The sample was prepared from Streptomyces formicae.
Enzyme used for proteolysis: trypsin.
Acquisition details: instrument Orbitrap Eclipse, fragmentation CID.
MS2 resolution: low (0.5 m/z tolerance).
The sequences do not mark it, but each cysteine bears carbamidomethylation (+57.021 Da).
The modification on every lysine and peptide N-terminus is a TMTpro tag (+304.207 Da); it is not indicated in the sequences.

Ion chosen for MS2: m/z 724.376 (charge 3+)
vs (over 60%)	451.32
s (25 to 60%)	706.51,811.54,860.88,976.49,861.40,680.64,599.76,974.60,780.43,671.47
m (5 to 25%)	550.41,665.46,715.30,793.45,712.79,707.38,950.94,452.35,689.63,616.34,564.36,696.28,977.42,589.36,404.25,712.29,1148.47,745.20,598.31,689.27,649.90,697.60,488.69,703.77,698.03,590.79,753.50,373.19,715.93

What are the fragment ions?
y1 at 451.32 | y2 at 550.41 | y3 at 665.46 | y4 at 793.45 | y8²⁺ at 598.31 | y10²⁺ at 696.28 | b1 at 404.25 | b4 at 780.43 | b6 at 976.49 | b8 at 1148.47 | b12²⁺ at 811.54 | b13²⁺ at 860.88 | y8-H2O²⁺ at 589.36 | b9-H2O²⁺ at 616.34 | y1 isotope at 452.35 | b6 isotope at 977.42

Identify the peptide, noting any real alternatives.
VTDCPVGDTEQDVK
Match confidence: almost certain

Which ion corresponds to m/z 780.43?
The ion b4 gives the peak at m/z 780.43; it corresponds to the first 4 residues (VTDC), charge 1+.

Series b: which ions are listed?
b1, b4, b6, b8, b12 and b13.

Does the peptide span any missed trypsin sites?
Zero.